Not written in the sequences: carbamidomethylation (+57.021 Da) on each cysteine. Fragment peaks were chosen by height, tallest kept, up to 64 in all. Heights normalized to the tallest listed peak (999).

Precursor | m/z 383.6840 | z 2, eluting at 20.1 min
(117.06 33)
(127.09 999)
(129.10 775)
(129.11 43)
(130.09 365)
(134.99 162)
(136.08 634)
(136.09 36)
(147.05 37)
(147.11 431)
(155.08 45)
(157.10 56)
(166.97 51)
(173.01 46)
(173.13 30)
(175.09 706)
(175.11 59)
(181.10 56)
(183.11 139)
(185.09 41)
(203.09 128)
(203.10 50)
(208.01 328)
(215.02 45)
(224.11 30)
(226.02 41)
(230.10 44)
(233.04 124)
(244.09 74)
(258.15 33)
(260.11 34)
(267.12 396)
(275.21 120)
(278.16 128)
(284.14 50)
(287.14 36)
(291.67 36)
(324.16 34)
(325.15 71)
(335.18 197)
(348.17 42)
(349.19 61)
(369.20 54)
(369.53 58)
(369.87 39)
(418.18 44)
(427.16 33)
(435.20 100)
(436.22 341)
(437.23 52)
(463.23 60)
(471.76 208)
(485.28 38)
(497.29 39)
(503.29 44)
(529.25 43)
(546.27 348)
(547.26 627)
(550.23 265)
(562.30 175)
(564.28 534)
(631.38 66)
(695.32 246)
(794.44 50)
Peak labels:
147.11  y1
278.16  y2
335.18  y3
436.22  y4
564.28  y5
695.32  y6
348.17  y6++
203.09  b2
129.10  y1-H2O
130.09  y1-NH3
546.27  y5-H2O
547.26  y5-NH3
175.09  a2
287.14  QTG internal
418.18  MQTG internal
Top candidate: AMQTGMK (prob. 99%)
Modifications: none | Formula: C30H55N9O10S2 | Calculated monoisotopic mass: 765.3513 Da | Bonds covered: 6 of 6 | Taxon: Homo sapiens

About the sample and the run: Species: Homo sapiens. Precursors were fragmented using HCD.